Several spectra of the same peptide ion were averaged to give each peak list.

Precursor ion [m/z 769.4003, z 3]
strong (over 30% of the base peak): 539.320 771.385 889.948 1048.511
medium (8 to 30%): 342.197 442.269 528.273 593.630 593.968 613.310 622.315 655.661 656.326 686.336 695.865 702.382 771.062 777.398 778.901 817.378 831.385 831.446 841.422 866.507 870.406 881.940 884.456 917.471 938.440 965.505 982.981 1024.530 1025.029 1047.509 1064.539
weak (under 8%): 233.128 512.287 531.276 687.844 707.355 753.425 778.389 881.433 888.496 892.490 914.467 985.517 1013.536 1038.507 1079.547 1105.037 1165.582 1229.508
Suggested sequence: VIEWPQYC(+57.02)NHILQISHLR (high)
PTMs: carbamidomethylation on C8 | Matched intensity: 34% | Bonds covered: 7 of 17 | Residues whose order the peaks leave open: V1-I2, P5-Y7, C8-I11, Q13-I14, S15-R18
Matched peaks: 512.287 y4; 753.425 y6; 866.507 y7; 695.865 y11(2+); 889.948 y14(2+); 982.981 y15(2+); 655.661 y15(3+); 1047.509 y16(2+); 342.197 b3; 528.273 b4; 881.433 y14-NH3(2+); 1038.507 y16-H2O(2+); 881.940 y14-NH3(2+) isotope

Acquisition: In terms of species, the sample is from Zea mays. Fragmentation by CID.